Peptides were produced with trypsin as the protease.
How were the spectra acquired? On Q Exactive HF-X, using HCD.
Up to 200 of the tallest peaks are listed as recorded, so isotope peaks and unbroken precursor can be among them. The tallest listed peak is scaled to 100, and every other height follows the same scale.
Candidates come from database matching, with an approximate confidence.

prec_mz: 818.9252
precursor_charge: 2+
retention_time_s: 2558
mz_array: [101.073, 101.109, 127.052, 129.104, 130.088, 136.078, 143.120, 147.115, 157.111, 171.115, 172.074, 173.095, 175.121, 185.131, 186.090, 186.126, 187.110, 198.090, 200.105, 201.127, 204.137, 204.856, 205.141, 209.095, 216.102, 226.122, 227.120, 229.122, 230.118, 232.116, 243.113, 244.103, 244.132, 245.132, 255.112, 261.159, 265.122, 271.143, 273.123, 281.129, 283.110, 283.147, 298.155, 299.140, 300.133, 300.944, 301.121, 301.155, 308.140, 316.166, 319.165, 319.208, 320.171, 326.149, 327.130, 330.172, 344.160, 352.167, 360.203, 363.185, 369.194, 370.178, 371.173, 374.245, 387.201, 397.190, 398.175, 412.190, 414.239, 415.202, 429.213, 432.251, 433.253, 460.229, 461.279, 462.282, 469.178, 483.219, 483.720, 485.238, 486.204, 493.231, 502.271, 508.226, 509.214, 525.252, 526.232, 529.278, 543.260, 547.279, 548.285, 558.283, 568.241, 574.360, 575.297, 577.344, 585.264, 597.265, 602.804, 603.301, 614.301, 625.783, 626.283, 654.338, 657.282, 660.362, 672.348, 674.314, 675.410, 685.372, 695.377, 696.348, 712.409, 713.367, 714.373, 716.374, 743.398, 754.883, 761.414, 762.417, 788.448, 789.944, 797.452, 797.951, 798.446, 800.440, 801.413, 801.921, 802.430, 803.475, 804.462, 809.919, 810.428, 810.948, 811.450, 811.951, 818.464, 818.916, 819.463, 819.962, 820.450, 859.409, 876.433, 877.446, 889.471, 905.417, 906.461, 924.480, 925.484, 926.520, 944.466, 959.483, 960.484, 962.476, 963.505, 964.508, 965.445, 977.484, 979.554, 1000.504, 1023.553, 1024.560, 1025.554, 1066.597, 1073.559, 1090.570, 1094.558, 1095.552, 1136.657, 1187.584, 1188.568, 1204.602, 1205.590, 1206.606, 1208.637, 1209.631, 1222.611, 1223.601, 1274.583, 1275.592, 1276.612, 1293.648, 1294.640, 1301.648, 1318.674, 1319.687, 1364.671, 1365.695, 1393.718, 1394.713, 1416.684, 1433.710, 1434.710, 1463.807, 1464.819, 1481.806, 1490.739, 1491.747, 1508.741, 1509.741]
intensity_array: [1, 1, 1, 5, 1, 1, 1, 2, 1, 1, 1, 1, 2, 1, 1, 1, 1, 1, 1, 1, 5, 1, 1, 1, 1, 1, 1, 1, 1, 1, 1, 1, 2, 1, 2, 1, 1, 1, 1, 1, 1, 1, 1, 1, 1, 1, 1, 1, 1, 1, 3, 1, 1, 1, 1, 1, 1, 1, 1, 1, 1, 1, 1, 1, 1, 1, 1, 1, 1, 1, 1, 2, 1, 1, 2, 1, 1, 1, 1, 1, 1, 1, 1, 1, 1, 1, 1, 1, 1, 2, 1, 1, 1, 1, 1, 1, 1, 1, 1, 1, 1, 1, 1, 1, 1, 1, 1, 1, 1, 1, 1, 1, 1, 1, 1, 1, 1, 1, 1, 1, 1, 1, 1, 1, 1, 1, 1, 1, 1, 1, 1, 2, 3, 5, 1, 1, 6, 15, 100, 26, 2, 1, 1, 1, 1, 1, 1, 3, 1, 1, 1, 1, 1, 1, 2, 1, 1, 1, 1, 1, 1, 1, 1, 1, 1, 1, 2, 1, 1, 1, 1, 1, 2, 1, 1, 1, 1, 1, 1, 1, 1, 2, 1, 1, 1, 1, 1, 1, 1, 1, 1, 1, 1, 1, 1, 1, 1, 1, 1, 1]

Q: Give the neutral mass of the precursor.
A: Taking the proton mass 1.00728 off the m/z and then multiplying by 2 gives 1635.836 Da.

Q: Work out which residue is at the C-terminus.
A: K, lysine.

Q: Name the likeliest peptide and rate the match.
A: KN[+0.9840]GQNAVYTIDIDGK
Conf.: very high, 99%
Next best: none

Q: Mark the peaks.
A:
147.115: y1
204.137: y2
319.165: y3
432.251: y4
547.279: y5
660.362: y6
761.414: y7
924.480: y8
1023.553: y9
1208.637: y11
1393.718: y13
1508.741: y14
754.883: y14 2+
244.132: b2
301.155: b3
429.213: b4
543.260: b5
614.301: b6
713.367: b7
876.433: b8
977.484: b9
1090.570: b10
1205.590: b11
1318.674: b12
1433.710: b13
1490.739: b14
129.104: y1-H2O
130.088: y1-NH3
186.126: y2-H2O
187.110: y2-NH3
414.239: y4-H2O
743.398: y7-H2O
906.461: y8-H2O
226.122: b2-H2O
283.147: b3-H2O
412.190: b4-NH3
525.252: b5-H2O
526.232: b5-NH3
597.265: b6-NH3
696.348: b7-NH3
859.409: b8-NH3
1187.584: b11-H2O
1188.568: b11-NH3
1301.648: b12-NH3
1416.684: b13-NH3
101.109: a1
685.372: a7
809.919: precursor-H2O 2+
143.120: internal-AV-CO
171.115: internal-AV
186.090: internal-GQ
201.127: internal-ID-CO
229.122: internal-ID
243.113: internal-QN
265.122: internal-YT
300.133: internal-GQN
301.121: internal-N[+0.9840]GQ
330.172: internal-TID
371.173: internal-GQNA
101.073: imm. Q
136.078: imm. Y
205.141: y2 isotope
320.171: y3 isotope
433.253: y4 isotope
548.285: y5 isotope
714.373: b7 isotope
762.417: y7 isotope
810.428: precursor-H2O 2+ isotope
925.484: y8 isotope
1024.560: y9 isotope
1025.554: y9 2nd isotope
1209.631: y11 isotope
1319.687: b12 isotope
1394.713: y13 isotope
1434.710: b13 isotope
1491.747: b14 isotope
1509.741: y14 isotope

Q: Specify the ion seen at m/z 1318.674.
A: The m/z 1318.674 peak is b12, meaning the first 12 residues (KNGQNAVYTIDI), charge 1+.

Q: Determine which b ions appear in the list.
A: b2, b3, b4, b5, b6, b7, b8, b9, b10, b11, b12, b13 and b14.

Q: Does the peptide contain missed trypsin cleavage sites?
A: 1: after K1.

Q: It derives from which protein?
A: Large ribosomal subunit protein bL25 (rplY, A0AAW9JXA6, Carnobacterium maltaromaticum), residues 54 to 68.